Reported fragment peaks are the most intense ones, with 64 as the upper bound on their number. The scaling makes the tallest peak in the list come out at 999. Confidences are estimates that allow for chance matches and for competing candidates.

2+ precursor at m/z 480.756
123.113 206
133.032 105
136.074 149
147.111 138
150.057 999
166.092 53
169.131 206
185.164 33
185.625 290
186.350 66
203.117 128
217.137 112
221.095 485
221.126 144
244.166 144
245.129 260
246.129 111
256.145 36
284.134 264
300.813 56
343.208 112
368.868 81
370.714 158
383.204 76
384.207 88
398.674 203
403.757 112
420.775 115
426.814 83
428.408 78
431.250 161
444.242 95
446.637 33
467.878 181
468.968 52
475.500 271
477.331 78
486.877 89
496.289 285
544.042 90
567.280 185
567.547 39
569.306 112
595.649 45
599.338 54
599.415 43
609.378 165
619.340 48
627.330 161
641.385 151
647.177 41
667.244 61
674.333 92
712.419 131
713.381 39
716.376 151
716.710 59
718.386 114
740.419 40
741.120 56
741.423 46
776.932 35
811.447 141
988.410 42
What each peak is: 150.057 y1+ +M, 221.095 y2+ +A, 716.376 y6+, 245.129 b2+ +LM, 627.330 b5+ +PWV, 740.419 b6+ +L, 811.447 b7+ +A, 217.137 a2+, 599.338 a5+, 712.419 a6+, 383.204 internal PWV, 496.289 internal PWVL
Proposed peptides:
- LMPWVLAM, probability 0.95
Mods: none
Chemical formula: C46H73N9O9S2
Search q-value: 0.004
Organism: Homo sapiens
Order taken from the database: L1-M2, P3-V5

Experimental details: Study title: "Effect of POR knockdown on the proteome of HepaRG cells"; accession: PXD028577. Material from Homo sapiens was analysed. Sample conditions: strain: HepaRG; material: differentiated HepaRG cells. Proteolytic enzyme: trypsin. Instrument | 6550 iFunnel Q-TOF LC/MS.